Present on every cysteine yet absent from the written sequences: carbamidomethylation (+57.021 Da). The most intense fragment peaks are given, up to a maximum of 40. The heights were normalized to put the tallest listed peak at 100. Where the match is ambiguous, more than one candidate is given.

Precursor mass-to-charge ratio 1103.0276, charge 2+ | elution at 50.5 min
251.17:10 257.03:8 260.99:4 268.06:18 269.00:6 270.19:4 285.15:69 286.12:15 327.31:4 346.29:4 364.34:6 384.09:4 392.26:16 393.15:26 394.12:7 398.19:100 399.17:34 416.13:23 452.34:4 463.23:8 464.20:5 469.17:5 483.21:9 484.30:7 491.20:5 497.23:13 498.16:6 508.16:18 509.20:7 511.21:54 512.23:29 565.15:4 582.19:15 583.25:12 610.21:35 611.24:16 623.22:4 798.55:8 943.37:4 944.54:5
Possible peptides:
1) FHLLVPYGYGNAYSN[Deamidated]DAFR (0.85)
Monoisotopic mass: 2204.0327 Da
Intensity explained: 66%
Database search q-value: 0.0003
Protein's organism: Bacillus subtilis
Precursor neutral mass: 2204.041 Da
Ion assignments: [(257.03, "a2"), (268.06, "b2-NH3"), (285.15, "b2"), (393.15, "y3"), (394.12, "y3 13C"), (398.19, "b3"), (399.17, "b3 13C"), (483.21, "a4"), (491.20, "y4-NH3"), (508.16, "y4"), (509.20, "y4 13C"), (511.21, "b4"), (610.21, "b5"), (611.24, "b5 13C"), (623.22, "y5"), (944.54, "y8")]

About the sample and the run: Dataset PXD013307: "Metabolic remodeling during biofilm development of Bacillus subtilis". The sample derives from Bacillus subtilis subsp. subtilis NCIB 3610 = ATCC 6051 = DSM 10. Conditions of this sample: strain: NCIB 3610; material: pellicle biofilm cells; time: 32 h. Digestion enzyme: trypsin. Fragmentation method: HCD. Expect fragment mass errors of up to 0.5 m/z.